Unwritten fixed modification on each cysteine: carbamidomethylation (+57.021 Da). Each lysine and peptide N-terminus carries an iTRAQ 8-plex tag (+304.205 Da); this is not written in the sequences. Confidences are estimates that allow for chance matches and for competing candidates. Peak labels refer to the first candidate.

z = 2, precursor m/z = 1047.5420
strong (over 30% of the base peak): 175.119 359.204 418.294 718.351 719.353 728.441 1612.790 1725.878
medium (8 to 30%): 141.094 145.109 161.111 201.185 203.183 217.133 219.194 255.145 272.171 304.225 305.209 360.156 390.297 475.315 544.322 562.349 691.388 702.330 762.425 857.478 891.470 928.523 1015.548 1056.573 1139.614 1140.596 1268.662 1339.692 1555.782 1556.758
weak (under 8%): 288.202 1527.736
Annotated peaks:
175.12: y1
288.20: y2
305.21: whole tag
390.30: a1
418.29: b1
475.32: b2
544.32: y4
562.35: b3
691.39: b4
728.44: y6
762.43: b5
857.48: y7
891.47: b6
928.52: y8
1015.55: precursor-CH4SO(2+)
1056.57: y9
1139.61: y10-CH4SO
1268.66: y11-CH4SO
1339.69: y12-CH4SO
1612.79: y15-CH4SO
Peptide call: LGSEAEM[+15.9949]QAEAIQQIR [99%]
Modified residues: oxidation on M7; Calculated mass: 2093.0730 Da; Precursor mass error: -1.7 ppm; Matched intensity: 49%; Measured neutral mass: 2093.069 Da; Residues whose order the peaks leave open: A11-I12

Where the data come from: Biological source: Phaeodactylum tricornutum. Sample details: material: cells. The enzyme used for digestion was trypsin. What were the spectra measured on? LTQ Orbitrap Velos.